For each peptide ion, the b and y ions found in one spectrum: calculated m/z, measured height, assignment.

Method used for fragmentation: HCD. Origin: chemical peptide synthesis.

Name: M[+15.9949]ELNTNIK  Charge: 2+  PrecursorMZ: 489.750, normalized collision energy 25
147.1128,187 (y1)
260.1969,79 (y2)
277.0853,450 (b2)
351.7109,37 (y6^2)
374.2398,62 (y3)
390.1693,239 (b3)
475.2875,183 (y4)
504.2122,36 (b4)
589.3304,666 (y5)
605.2599,14 (b5)
702.4145,1000 (y6)
719.3029,32 (b6)
831.4570,260 (y7)

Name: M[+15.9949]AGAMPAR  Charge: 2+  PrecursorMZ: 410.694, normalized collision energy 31
175.1190,227 (y1)
219.0798,292 (b2)
237.6283,15 (y4^2)
246.1561,25 (y2)
276.1013,92 (b3)
343.2088,685 (y3)
474.2493,255 (y4)
478.1789,7 (b5)
545.2864,191 (y5)
602.3079,1000 (y6)
673.3450,329 (y7)

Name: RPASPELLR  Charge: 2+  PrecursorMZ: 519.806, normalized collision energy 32
175.1190,849 (y1)
254.1611,28 (b2)
288.2030,31 (y2)
314.1949,14 (y5^2)
319.6665,34 (b6^2)
325.1983,15 (b3)
376.2085,52 (b7^2)
401.2871,309 (y3)
412.2303,69 (b4)
432.7505,66 (b8^2)
441.7558,218 (y8^2)
627.3824,130 (y5)
638.3256,570 (b6)
714.4145,131 (y6)
751.4097,424 (b7)
785.4516,136 (y7)
864.4938,373 (b8)
882.5043,1000 (y8)

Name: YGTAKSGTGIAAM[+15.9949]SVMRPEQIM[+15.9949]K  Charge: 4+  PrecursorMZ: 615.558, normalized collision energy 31
147.1128,417 (y1)
221.0921,254 (b2)
294.1482,233 (y2)
322.1397,107 (b3)
393.1768,56 (b4)
407.2323,63 (y3)
412.2009,71 (b9^2)
412.2143,71 (y10^3)
468.7429,41 (b10^2)
504.2614,56 (b11^2)
508.5841,65 (y13^3)
521.2719,71 (b5)
524.7675,189 (y8^2)
535.2908,110 (y4)
574.3018,156 (y9^2)
617.8177,688 (y10^2)
689.6847,75 (y19^3)
691.3354,581 (y11^2)
713.3637,68 (y20^3)
726.8540,629 (y12^2)
747.0463,107 (y21^3)
761.3862,121 (y6)
762.3726,1000 (y13^2)
766.0535,396 (y22^3)
766.3730,412 (b8)
823.3945,853 (b9)
847.4254,163 (y15^2)
936.4785,268 (b10)
969.9759,145 (y18^2)
1007.5156,78 (b11)

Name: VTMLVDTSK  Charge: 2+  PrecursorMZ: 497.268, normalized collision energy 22
147.1128,10 (y1)
201.1234,481 (b2)
234.1448,9 (y2)
331.6896,2 (y6^2)
332.1638,43 (b3)
335.1925,37 (y3)
397.2098,189 (y7^2)
445.2479,62 (b4)
447.7337,94 (y8^2)
450.2195,93 (y4)
544.3163,16 (b5)
549.2878,288 (y5)
659.3433,7 (b6)
662.3719,383 (y6)
793.4124,1000 (y7)
894.4601,304 (y8)

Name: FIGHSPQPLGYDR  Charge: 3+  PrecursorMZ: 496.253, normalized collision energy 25
175.1190,55 (y1)
255.6190,4 (y4^2)
261.1598,86 (b2)
271.6397,2 (b5^2)
290.1459,16 (y2)
320.1661,12 (b6^2)
360.6874,698 (y6^2)
384.1954,276 (b7^2)
424.7167,14 (y7^2)
432.7218,274 (b8^2)
453.2092,59 (y3)
455.2401,26 (b4)
473.2431,20 (y8^2)
489.2638,65 (b9^2)
510.2307,873 (y4)
516.7591,16 (y9^2)
517.7745,15 (b10^2)
542.2722,98 (b5)
585.2885,10 (y10^2)
599.3062,3 (b11^2)
613.7993,240 (y11^2)
623.3148,211 (y5)
639.3250,32 (b6)
670.3413,73 (y12^2)
720.3675,1000 (y6)
767.3835,434 (b7)
848.4261,7 (y7)
864.4363,3 (b8)
945.4789,55 (y8)
977.5203,2 (b9)
1032.5109,24 (y9)
1034.5417,3 (b10)

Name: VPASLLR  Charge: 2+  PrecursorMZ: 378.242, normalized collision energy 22
175.1190,5 (y1)
197.1284,34 (b2)
268.1656,7 (b3)
280.1818,1 (y5^2)
288.2030,5 (y2)
328.7081,1000 (y6^2)
355.1976,2 (b4)
401.2871,9 (y3)
468.2816,1 (b5)
488.3191,72 (y4)
559.3562,185 (y5)
581.3657,1 (b6)
656.4090,150 (y6)

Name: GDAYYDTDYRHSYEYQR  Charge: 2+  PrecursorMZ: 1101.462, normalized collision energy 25
175.1190,57 (y1)
407.1561,11 (b4)
466.2408,92 (y3)
569.7731,10 (y8^2)
651.3047,894 (y9^2)
708.8182,17 (y10^2)
758.3468,14 (y5)
759.3420,564 (y11^2)
816.8555,16 (y12^2)
845.3788,29 (y6)
868.8448,11 (b14^2)
901.3210,70 (b8)
950.3765,11 (b15^2)
979.9188,12 (y14^2)
982.4377,75 (y7)
1014.4058,15 (b16^2)
1015.4374,1000 (y15^2)
1220.4855,29 (b10)
1301.6022,103 (y9)
1357.5443,11 (b11)
1736.6824,37 (b14)

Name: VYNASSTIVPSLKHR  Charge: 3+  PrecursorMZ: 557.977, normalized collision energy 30
175.1190,259 (y1)
263.1390,178 (b2)
369.2245,89 (y6^2)
377.1819,79 (b3)
418.7587,48 (y7^2)
612.8566,196 (y11^2)
648.3751,60 (y12^2)
705.3966,466 (y13^2)
737.4417,1000 (y6)
786.9283,88 (y14^2)
836.5101,284 (y7)
949.5942,68 (y8)
1224.7059,53 (y11)

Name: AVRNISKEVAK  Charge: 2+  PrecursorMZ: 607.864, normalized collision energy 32
147.1128,532 (y1)
218.1499,958 (y2)
441.2568,369 (b4)
499.2931,589 (b9^2)
641.3729,315 (b6)
769.4679,365 (b7)
898.5105,1000 (b8)
997.5789,537 (b9)
1068.6160,543 (b10)

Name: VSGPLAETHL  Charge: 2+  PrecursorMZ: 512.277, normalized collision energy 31
132.1019,40 (y1)
187.1077,264 (b2)
244.1292,26 (b3)
269.1608,406 (y2)
370.2085,366 (y3)
390.7162,931 (y7^2)
419.2269,211 (y8^2)
462.7429,40 (y9^2)
499.2511,332 (y4)
570.2882,1000 (y5)
683.3723,562 (y6)
780.4250,294 (y7)
837.4465,571 (y8)
924.4785,750 (y9)